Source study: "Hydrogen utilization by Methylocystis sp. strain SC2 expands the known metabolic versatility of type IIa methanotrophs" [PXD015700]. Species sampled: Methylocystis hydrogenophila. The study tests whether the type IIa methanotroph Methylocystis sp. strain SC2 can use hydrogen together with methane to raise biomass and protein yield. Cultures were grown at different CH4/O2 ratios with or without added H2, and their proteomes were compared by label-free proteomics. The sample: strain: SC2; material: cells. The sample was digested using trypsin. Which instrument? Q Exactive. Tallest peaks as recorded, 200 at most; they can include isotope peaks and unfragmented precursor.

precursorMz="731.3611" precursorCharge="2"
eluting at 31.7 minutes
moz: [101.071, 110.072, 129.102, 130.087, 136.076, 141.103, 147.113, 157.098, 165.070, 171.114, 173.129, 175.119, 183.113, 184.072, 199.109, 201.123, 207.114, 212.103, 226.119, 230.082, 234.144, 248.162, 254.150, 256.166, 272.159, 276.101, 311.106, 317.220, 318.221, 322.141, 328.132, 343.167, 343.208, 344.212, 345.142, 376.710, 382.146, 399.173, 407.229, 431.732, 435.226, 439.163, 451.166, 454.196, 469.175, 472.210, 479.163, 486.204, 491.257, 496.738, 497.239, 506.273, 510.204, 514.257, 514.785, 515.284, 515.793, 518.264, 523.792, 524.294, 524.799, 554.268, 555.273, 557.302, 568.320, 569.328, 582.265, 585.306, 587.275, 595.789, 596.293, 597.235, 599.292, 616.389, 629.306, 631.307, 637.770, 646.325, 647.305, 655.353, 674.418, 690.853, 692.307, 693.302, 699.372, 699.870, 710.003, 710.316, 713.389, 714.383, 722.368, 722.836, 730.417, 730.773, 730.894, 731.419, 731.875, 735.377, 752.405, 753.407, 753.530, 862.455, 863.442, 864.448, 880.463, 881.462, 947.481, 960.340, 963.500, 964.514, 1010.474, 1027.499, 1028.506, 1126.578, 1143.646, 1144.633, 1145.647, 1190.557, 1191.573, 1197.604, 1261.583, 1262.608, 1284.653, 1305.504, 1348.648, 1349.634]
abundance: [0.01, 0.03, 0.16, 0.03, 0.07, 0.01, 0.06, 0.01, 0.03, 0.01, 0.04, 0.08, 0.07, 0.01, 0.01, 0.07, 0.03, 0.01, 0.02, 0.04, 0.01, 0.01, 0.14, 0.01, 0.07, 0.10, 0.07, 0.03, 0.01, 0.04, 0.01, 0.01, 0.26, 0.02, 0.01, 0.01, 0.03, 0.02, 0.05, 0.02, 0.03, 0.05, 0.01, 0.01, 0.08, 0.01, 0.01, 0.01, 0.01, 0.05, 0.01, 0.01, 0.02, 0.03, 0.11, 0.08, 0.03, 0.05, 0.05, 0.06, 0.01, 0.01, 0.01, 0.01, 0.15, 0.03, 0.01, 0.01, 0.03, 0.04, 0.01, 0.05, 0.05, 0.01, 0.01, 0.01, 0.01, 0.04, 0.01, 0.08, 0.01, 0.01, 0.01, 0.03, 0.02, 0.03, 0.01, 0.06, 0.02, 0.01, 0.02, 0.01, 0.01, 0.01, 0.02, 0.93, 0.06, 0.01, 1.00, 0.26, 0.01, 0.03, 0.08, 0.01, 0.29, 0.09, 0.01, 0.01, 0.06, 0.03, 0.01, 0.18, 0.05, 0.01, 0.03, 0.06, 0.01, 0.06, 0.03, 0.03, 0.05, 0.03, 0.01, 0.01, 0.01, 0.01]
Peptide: ISAYM[Oxidation]QPSPQPAR [99%]
Mods: oxidation on M5
Monoisotopic mass: 1460.7082 Da
Precursor error: -0.4 ppm
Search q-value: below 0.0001
Protein match: CBS domain-containing protein (F7D13_02360, A0ABX6EDL0)
Observed mass: 1460.708 Da
Order not shown by the fragments: P9-Q10, P11-A12
Fragment annotation:
752.405 → y7
880.463 → y8
343.208 → y3
753.407 → y7 isotope
1027.499 → y9
568.320 → y5
254.150 → b3-H2O
276.101 → int(M[Oxidation]Q)
881.462 → y8 isotope
863.442 → y8-NH3
655.353 → y6
175.119 → y1
469.175 → int(SAYM[Oxidation])
136.076 → Y immonium
201.123 → b2
311.106 → int(YM[Oxidation])
272.159 → b3
183.113 → b2-H2O
1190.557 → y10
710.316 → b6
963.500 → y9-CH4SO
1028.506 → y9 isotope
1261.583 → y11
439.163 → int(YM[Oxidation]Q)
407.229 → a4
518.264 → b5-CH4SO
173.129 → a2
322.141 → int(SAY)
595.789 → y10 2+
382.146 → int(AYM[Oxidation])
862.455 → y8-H2O
587.275 → y10-NH3 2+
569.328 → y5 isotope
435.226 → b4
514.257 → y9 2+
1197.604 → y11-CH4SO
693.302 → b6-NH3
344.212 → y3 isotope
226.119 → int(QP)
722.368 → precursor-H2O 2+
431.732 → y8-H2O 2+
510.204 → int(AYM[Oxidation]Q)
692.307 → b6-H2O
101.071 → Q immonium
596.293 → y10 2+ isotope
1348.648 → y12
735.377 → y7-NH3
582.265 → b5
864.448 → y8-NH3 isotope
1010.474 → y9-NH3
376.710 → y7 2+
554.268 → a5
722.836 → precursor-NH3 2+
631.307 → y11 2+